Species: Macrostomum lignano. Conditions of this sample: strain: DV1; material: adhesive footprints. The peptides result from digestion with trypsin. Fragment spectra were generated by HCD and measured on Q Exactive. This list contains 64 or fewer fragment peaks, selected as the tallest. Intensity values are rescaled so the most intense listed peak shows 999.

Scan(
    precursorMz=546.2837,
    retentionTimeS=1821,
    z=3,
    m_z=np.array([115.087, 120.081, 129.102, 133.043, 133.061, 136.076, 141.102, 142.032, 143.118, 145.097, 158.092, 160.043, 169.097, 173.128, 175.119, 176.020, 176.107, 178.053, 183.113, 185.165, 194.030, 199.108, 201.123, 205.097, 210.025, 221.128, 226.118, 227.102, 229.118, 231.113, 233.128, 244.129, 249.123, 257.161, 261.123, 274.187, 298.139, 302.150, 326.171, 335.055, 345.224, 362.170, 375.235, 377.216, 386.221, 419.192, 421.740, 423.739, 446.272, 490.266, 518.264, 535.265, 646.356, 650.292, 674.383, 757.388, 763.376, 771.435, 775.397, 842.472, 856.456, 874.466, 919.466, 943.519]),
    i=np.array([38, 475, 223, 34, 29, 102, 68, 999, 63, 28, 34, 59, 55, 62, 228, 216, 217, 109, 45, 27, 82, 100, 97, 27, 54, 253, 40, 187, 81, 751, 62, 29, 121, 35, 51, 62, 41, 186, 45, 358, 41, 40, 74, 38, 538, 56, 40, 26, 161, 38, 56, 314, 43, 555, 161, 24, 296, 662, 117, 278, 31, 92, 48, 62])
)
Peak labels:
* 175.119 = y1
* 274.187 = y2
* 375.235 = y3
* 535.265 = y4
* 650.292 = y5
* 763.376 = y6
* 919.466 = y8
* 229.118 = b2
* 775.397 = b7
* 874.466 = b8
* 158.092 = y1-NH3
* 257.161 = y2-NH3
* 757.388 = b7-H2O
* 856.456 = b8-H2O
* 201.123 = a2
* 362.170 = internal PYT
* 419.192 = internal PYTG
* 490.266 = internal KPYT
* 518.264 = internal PYTGV
* 133.043 = imm. C(cam)
* 136.076 = imm. Y
Leading candidate: LDKPYTGVIDC[+57.0215]TVR
Estimated confidence: 99%
Chemical formula: C71H117N19O23S | Monoisotopic mass: 1635.8290 Da | Precursor error: +0.1 ppm | Share of listed intensity explained: 25% | Protein's organism: Macrostomum lignano | Residues whose order the peaks leave open: L1-D2, K3-T6
Further peaks fit a co-eluting peptide: FTAPEVTAVR, charge 2, m/z 545.80; its peaks: b2 249.123, y3 345.224, y4 446.272, y6 674.383, y7 771.435, y8 842.472, y9 943.519